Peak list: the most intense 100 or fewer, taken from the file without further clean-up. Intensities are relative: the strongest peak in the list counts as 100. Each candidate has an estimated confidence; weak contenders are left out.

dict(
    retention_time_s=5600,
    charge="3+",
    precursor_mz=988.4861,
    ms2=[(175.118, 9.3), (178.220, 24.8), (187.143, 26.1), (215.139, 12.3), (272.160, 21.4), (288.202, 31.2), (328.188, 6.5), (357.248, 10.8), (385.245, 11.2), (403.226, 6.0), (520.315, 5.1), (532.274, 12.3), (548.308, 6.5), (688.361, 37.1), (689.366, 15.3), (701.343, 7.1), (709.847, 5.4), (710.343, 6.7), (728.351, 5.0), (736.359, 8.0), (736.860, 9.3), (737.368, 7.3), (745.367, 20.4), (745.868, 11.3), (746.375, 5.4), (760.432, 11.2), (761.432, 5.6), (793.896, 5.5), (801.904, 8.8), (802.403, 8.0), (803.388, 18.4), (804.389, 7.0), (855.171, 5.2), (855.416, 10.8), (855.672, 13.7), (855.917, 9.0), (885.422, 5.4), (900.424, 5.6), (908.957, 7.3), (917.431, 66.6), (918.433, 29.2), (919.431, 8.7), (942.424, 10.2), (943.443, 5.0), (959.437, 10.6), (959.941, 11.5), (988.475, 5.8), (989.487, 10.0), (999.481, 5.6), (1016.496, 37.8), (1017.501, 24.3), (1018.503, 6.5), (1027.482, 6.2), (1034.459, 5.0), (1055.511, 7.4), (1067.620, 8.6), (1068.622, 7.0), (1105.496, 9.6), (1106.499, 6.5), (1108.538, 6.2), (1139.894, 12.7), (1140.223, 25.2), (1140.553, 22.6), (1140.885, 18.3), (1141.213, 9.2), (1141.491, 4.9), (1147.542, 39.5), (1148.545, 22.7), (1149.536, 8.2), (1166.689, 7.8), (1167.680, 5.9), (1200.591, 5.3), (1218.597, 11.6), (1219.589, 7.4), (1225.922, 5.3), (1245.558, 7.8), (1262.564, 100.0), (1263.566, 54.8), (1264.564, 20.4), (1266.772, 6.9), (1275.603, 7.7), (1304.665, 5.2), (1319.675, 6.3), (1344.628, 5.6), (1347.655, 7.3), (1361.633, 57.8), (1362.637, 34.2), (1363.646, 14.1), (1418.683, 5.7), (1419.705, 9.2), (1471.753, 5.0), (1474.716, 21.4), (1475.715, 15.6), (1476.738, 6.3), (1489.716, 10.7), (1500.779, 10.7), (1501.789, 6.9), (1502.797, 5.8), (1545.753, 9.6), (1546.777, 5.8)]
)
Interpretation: TLGLYGK[+114.0429]DQQEAALVDMVNDGVEDLR
Confidence: almost certain
Next best: none
Chemical formula: C125H203N35O46S
Theoretical neutral mass: 2962.4342 Da
Mass error: +0.8 ppm
Explained intensity: 69%
Bonds covered: 19 of 25
Protein match: Glutathione S-transferase P (GSTP1, P09211)
Protein positions: 76-101
Protein's organism: Homo sapiens
Peak assignments:
  175.118 y1+
  187.143 a2+
  215.139 b2+
  272.160 b3+
  288.202 y2+
  328.188 internal LVD
  357.248 a4+
  385.245 b4+
  403.226 y3+
  520.315 a5+
  532.274 y4+
  548.308 b5+
  688.361 y6+
  689.366 y6+ iso1
  701.343 b12-NH3++
  709.847 b12++
  710.343 b12++ iso1
  736.359 b13-H2O++
  736.860 b13-NH3++
  737.368 b13-NH3++ iso1
  745.367 b13++
  745.868 b13++ iso1
  746.375 b13++ iso2
  801.904 b14++
  802.403 b14++ iso1
  803.388 y7+
  804.389 y7+ iso1
  908.957 b16++
  917.431 y8+
  918.433 y8+ iso1
  919.431 y8+ iso2
  999.481 y9-NH3+
  1016.496 y9+
  1017.501 y9+ iso1
  1018.503 y9+ iso2
  1147.542 y10+
  1148.545 y10+ iso1
  1200.591 b10-H2O+
  1218.597 b10+
  1262.564 y11+
  1263.566 y11+ iso1
  1264.564 y11+ iso2
  1347.655 b11+
  1361.633 y12+
  1362.637 y12+ iso1
  1363.646 y12+ iso2
  1418.683 b12+
  1474.716 y13+
  1475.715 y13+ iso1
  1489.716 b13+
  1545.753 y14+

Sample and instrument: This one is from Homo sapiens. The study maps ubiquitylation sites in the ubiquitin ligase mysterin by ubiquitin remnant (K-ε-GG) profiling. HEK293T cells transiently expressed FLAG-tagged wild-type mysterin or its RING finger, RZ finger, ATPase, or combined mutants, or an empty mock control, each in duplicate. Digestion of the proteins employed trypsin. Instrument used: Orbitrap Fusion Lumos. Fragmentation used: HCD.